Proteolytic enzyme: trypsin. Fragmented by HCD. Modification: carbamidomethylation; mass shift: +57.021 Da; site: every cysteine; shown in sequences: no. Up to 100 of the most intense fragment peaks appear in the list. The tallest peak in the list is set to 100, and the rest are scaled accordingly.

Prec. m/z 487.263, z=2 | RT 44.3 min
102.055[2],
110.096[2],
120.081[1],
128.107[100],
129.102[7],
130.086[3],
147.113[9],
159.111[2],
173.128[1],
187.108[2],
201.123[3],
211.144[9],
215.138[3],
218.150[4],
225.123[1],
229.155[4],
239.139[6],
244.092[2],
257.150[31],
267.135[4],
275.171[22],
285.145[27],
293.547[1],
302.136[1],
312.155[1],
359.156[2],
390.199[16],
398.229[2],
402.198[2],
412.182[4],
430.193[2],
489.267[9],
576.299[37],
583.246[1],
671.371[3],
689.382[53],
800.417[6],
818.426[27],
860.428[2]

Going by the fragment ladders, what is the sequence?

Precursor neutral mass is 972.511 Da (m/z 487.263, charge state 2+).

y ladder, starting at 19.018 for water plus a proton, read from the C-terminus:
y1 147.113: +128.095 = K
y2 218.150: +71.037 = A
y3 275.171: +57.021 = G
y4 390.199: +115.028 = D
y5 489.267: +99.068 = V
y6 576.299: +87.032 = S
y7 689.382: +113.083 = L/I
y8 818.426: +129.044 = E
Last y -> MH+ (whole peptide): 155.09 = L/I with the terminal +42.01

We read the b series from the N-terminus, starting from a proton (1.007):
b2 285.145: +284.138 = a mass that would fit F + H
b3 398.229: +113.084 = L/I

So the match is (+42.01)-LELSVDGAK, and its mass works out to 972.513 Da. Telling L from I takes more than these masses.

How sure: 0.99
Peak labels: 102.055 immonium E | 128.107 a1 | 129.102 y1-H2O | 130.086 y1-NH3 | 147.113 y1 | 159.111 int. SV-CO | 187.108 int. SV | 201.123 y2-NH3 | 218.150 y2 | 244.092 int. DGA | 257.150 a2 | 267.135 b2-H2O | 275.171 y3 | 285.145 b2 | 302.136 int. SVD | 359.156 int. SVDG | 390.199 y4 | 398.229 b3 | 489.267 y5 | 576.299 y6 | 671.371 y7-H2O | 689.382 y7 | 800.417 y8-H2O | 818.426 y8